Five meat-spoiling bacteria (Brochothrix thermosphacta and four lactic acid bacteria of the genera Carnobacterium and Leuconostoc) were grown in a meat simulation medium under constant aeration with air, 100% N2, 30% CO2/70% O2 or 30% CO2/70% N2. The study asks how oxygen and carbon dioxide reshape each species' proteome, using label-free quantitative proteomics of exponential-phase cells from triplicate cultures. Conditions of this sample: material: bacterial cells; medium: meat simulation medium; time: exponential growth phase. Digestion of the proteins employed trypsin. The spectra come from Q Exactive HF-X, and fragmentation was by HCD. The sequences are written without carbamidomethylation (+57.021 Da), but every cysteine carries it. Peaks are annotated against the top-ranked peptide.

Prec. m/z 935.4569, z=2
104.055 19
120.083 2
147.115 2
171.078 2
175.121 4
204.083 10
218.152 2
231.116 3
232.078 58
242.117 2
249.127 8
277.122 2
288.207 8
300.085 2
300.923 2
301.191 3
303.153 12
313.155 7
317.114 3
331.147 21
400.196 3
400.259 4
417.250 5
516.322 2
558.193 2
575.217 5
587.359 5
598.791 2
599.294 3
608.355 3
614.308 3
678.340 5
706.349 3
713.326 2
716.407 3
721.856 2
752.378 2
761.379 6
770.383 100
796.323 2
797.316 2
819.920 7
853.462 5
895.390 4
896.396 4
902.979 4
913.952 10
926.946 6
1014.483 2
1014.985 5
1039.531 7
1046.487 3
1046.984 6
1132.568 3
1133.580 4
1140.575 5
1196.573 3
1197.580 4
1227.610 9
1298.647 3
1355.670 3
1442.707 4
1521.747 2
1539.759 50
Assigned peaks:
y1 +R	175.121
y2 +L	288.207
y3 +E	417.250
y4 +V	516.322
y5 +A	587.359
y6 +E	716.407
y7 +H	853.462
y9 +GE	1039.531
y10 +T	1140.575
y11 +S	1227.610
y11(2+)	614.308
y12 +A	1298.647
y13 +G	1355.670
y13(2+)	678.340
y14 +S	1442.707
y14(2+)	721.856
y15 +P	1539.759
y15(2+)	770.383
y16(2+) +V	819.920
b2 +[Carbamyl]-GM	232.078
b3 +V	331.147
y15-H2O	1521.747
y15-H2O(2+)	761.379
a2	204.083
a3	303.153
prec-NH3(2+)	926.946
PSG internal	242.117
PSGA internal	313.155
immonium M	104.055
Suggested sequence: [Carbamyl]-GMVPSGASTGEHEAVELR
Confidence: strong
Error: +16.3 ppm | Matched intensity: 76% | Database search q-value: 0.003 | Order not shown by the fragments: G1-M2, G10-E11